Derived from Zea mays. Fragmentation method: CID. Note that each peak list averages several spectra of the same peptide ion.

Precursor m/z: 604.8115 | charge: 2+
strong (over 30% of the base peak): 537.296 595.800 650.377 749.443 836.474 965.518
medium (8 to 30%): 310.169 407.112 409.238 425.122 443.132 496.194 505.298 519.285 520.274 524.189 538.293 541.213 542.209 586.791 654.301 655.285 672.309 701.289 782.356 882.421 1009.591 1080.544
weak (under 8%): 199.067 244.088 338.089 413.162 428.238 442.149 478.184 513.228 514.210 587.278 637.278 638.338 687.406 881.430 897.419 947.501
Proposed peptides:
* QDESVLQVYK	confident
Elemental formula: C53H85N13O19 | Explained intensity: 73% | Cleavages seen: 8 of 9 | Order not shown by the fragments: Y9-K10
Annotated peaks: 650.377 y5; 595.800 parent-H2O(2+); 836.474 y7; 537.296 y4; 749.443 y6; 965.518 y8; 443.132 b4-NH3; 310.169 y2; 409.238 y3; 1080.544 y9; 782.356 b7-H2O; 655.285 b6-NH3; 654.301 b6-H2O; 519.285 y4-H2O; 538.293 y4 13C; 672.309 b6; 541.213 b5-H2O; 882.421 b8-H2O 13C; 947.501 y8-H2O; 881.430 b8-H2O; 442.149 b4-H2O; 244.088 b2; 428.238 int. SVLQ